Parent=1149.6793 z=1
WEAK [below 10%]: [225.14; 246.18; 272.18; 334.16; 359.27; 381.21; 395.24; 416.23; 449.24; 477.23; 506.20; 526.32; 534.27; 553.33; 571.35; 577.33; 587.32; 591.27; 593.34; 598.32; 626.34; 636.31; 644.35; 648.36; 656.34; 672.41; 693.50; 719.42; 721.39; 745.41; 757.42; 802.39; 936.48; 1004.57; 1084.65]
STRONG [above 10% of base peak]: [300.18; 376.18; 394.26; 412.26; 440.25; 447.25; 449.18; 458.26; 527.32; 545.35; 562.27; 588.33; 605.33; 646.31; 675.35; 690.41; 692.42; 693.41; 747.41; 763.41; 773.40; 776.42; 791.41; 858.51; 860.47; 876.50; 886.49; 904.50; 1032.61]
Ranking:
1) KTIDFWLKV (prob. 99%)
Formula: C57H88N12O13 | Intensity explained: 61% | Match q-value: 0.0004 | Source protein: Endosome/lysosome-associated apoptosis and autophagy regulator 1 (ELAPOR1, Q6UXG2) | Observed mass: 1148.672 Da
Annotation: y2+ +KV = 246.18 | y3+ +L = 359.27 | y4+ +W = 545.35 | y5+ +F = 692.42 | b4+ = 458.26 | b5+ +F = 605.33 | b6+ +W = 791.41 | b7+ +L = 904.50 | b8+ +K = 1032.61 | y8-NH3+ = 1004.57 | b4-H2O+ = 440.25 | b5-H2O+ = 587.32 | b6-H2O+ = 773.40 | b7-H2O+ = 886.49 | a5+ = 577.33 | a6+ = 763.41 | a7+ = 876.50 | internal-IDF = 376.18 | internal-FWL = 447.25 | internal-DFW = 449.18 | internal-TIDF = 477.23 | internal-IDFW = 562.27

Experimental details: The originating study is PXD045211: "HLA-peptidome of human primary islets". Sample species: Homo sapiens. Experimental condition: material: pancreatic islets; clinical group: non-diabetic donor; treatment: none (untreated); extract: HLA class I-bound peptides (W6/32 immunoprecipitation). The peptides were analyzed without enzymatic digestion. Instrument = timsTOF SCP.